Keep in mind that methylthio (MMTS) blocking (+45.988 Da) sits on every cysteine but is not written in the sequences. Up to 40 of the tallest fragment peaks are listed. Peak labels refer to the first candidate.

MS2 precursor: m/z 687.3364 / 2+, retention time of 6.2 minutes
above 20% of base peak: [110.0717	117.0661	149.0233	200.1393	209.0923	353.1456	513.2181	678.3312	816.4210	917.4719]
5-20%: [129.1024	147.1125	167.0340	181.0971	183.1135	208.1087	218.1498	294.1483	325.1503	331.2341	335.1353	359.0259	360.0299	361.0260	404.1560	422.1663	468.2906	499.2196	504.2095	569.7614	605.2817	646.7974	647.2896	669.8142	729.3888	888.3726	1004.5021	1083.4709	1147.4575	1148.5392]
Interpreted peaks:
147.1125,y1 +K
218.1498,y2 +A
331.2341,y3 +L
468.2906,y4 +H
729.3888,y7 +SSS
816.4210,y8 +S
917.4719,y9 +T
1004.5021,y10 +S
129.1024,y1-H2O
200.1393,y2-H2O
208.1087,b2-H2O
209.0923,b2-NH3
353.1456,b4-NH3
888.3726,b10-H2O
513.2181,b11-H2O 2+
569.7614,b12-H2O 2+
605.2817,b13-H2O 2+
678.3312,prec-H2O 2+
110.0717,immonium H
Interpretation: QPGSSTSSSSHLAK
Estimated probability: 0.99
Not ruled out: none in contention
Precursor error: -0.0 ppm; Matched intensity: 59%; Backbone bonds with an ion: 8 of 13; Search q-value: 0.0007; Taxon: Homo sapiens; Neutral mass: 1372.658 Da

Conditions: Organism: Homo sapiens. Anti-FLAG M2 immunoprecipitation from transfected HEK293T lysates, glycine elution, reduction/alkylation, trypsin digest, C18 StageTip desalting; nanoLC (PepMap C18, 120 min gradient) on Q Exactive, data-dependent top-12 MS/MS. Sample conditions: strain: HEK293T; material: cells (anti-FLAG immunoprecipitate); treatment: empty vector control; time: 48 h after transfection; extract: glycine eluate, trypsin digest. The sample was digested using trypsin. Fragmentation was carried out by HCD, with Q Exactive as the instrument.